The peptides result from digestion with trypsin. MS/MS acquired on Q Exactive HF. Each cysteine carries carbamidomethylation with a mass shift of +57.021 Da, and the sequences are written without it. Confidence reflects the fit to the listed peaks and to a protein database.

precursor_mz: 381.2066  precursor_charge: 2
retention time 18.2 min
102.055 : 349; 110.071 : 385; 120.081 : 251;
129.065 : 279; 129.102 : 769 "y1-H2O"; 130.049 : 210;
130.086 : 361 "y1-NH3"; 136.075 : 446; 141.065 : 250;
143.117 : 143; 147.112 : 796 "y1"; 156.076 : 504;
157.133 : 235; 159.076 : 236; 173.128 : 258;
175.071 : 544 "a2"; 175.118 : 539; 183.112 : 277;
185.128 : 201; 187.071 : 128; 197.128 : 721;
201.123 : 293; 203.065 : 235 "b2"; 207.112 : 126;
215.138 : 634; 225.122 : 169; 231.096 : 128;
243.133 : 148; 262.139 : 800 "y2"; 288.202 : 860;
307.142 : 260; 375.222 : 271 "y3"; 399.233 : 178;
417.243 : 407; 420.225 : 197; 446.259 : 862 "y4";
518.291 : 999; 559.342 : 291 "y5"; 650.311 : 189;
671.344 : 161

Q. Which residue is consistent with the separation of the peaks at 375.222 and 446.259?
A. The residue matching the gap of 71.037 is alanine (A), residue mass 71.037.

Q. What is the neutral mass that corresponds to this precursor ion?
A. 760.399 Da; that is (m/z − 1.00728) times 2.

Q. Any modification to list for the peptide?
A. No, none.

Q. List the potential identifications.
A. DSIAIDK
How sure: 98%
Competing matches: none

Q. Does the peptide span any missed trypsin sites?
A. No missed sites.

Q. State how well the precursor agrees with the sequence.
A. theoretical_mz=381.2056; error=+2.6 ppm.